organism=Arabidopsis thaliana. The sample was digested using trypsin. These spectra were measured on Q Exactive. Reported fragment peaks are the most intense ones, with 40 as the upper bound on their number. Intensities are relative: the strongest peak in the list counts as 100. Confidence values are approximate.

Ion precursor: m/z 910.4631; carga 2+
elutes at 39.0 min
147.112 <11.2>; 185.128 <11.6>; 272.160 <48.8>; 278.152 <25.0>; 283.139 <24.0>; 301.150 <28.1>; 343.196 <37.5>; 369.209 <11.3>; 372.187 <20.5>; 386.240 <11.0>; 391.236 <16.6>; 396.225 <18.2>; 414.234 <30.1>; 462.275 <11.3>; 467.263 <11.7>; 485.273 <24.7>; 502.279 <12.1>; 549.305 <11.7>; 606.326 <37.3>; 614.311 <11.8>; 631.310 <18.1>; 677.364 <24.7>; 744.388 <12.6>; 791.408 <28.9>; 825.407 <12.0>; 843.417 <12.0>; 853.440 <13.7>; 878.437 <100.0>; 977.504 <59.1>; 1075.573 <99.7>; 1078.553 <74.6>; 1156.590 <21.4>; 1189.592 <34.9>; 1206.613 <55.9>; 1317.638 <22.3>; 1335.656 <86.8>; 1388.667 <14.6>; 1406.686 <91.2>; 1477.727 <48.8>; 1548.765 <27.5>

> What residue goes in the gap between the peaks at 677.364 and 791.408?
Subtraction gives 114.044, which matches the residue mass of asparagine (N) (114.043).

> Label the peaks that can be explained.
147.112 -> y1, 185.128 -> int. AI, 272.160 -> b3, 278.152 -> y2, 283.139 -> int. VSN-H2O, 301.150 -> int. VSN, 343.196 -> b4, 372.187 -> int. VSNA, 386.240 -> a5, 391.236 -> y3, 396.225 -> b5-H2O, 414.234 -> b5, 462.275 -> y4, 467.263 -> b6-H2O, 485.273 -> b6, 549.305 -> y5, 606.326 -> y6, 614.311 -> b7, 677.364 -> y7, 791.408 -> y8, 825.407 -> b9-H2O, 843.417 -> b9, 878.437 -> y9, 977.504 -> y10, 1078.553 -> y11, 1189.592 -> y12-NH3, 1206.613 -> y12, 1317.638 -> y13-H2O, 1335.656 -> y13, 1388.667 -> y14-H2O, 1406.686 -> y14, 1477.727 -> y15, 1548.765 -> y16

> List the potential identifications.
SAIAAAEQTVSNAGSAIMK [99%]

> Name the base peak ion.
At m/z 878.437: y9, corresponding to the last 9 residues (SNAGSAIMK), charge 1+.

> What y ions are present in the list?
y1, y2, y3, y4, y5, y6, y7, y8, y9, y10, y11, y12, y13, y14, y15 and y16.